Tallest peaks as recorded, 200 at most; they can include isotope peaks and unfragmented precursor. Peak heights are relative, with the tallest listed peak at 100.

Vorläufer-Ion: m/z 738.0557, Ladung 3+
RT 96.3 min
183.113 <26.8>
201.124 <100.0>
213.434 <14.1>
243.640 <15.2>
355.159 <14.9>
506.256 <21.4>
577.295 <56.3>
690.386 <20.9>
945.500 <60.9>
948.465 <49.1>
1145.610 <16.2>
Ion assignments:
m/z 201.12: a2
m/z 355.16: b4-H2O
m/z 506.26: y4
m/z 577.30: y5
m/z 690.39: y6
m/z 948.47: y8
Suggested sequence: EVSGVLSAHALSIEELATETR (possible, 60%); alternatively none of these (possible, 40%)
Neutral mass: 2211.145 Da

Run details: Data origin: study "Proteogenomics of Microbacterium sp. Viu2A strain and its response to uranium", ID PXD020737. Species sampled: Microbacterium sp. Sample conditions: strain: Viu2A. The digestion used trypsin. Recorded on Q Exactive HF.